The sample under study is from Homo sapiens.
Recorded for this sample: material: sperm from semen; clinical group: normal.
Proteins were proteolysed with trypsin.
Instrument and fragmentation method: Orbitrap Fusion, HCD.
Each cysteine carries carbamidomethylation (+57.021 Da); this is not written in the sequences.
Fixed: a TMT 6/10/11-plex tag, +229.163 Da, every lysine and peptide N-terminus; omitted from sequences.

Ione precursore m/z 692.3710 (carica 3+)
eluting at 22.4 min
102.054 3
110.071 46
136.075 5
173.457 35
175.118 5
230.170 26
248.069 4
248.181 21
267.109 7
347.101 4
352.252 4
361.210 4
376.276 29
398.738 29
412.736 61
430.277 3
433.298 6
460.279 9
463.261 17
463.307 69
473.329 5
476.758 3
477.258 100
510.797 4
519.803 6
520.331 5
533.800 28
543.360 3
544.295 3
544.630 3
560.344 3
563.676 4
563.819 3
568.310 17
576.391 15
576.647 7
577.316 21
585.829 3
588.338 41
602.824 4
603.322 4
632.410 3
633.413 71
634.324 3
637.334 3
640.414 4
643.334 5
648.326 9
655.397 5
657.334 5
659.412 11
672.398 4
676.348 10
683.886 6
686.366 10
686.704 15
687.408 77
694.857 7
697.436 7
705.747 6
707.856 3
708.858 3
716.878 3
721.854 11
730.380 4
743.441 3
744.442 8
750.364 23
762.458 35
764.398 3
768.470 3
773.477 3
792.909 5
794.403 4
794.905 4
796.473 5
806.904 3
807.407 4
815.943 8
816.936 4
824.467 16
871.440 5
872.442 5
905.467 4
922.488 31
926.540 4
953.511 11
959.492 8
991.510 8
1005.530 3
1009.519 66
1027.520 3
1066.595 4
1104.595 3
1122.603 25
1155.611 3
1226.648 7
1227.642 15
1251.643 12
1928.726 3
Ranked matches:
1. MVQVHELSCEGISK, 0.99
Calculated mass: 2074.0957 Da | Precursor mass error: -2.2 ppm | Cleavages seen: 13 of 13 | Protein: Protein transport protein Sec23B (SEC23B, Q15437) | Location: 172-185 | Measured neutral mass: 2074.091 Da | Order not fixed by the main ion series: none
Peak labels:
m/z 102.054: immonium E
m/z 110.071: immonium H
m/z 230.170: intact tag
m/z 248.069: int(SC)
m/z 267.109: int(HE)
m/z 347.101: int(CEG)
m/z 361.210: b1
m/z 376.276: y1
m/z 412.736: b5²⁺
m/z 460.279: b2
m/z 463.307: y2
m/z 477.258: b6²⁺
m/z 533.800: b7²⁺
m/z 560.344: a3
m/z 568.310: b8-H2O²⁺
m/z 576.391: y3
m/z 577.316: b8²⁺
m/z 588.338: b3
m/z 633.413: y4
m/z 648.326: b9-H2O²⁺
m/z 657.334: b9²⁺
m/z 659.412: a4
m/z 686.366: prec-H2O³⁺
m/z 686.704: prec-NH3³⁺
m/z 687.408: b4
m/z 694.857: y10²⁺
m/z 721.854: b10²⁺
m/z 744.442: y5-H2O
m/z 750.364: b11²⁺
m/z 762.458: y5
m/z 796.473: a5
m/z 806.904: b12²⁺
m/z 807.407: b12²⁺ isotope
m/z 824.467: b5
m/z 905.467: y6-NH3
m/z 922.488: y6
m/z 953.511: b6
m/z 991.510: y7-H2O
m/z 1009.519: y7
m/z 1066.595: b7
m/z 1104.595: y8-H2O
m/z 1122.603: y8
m/z 1251.643: y9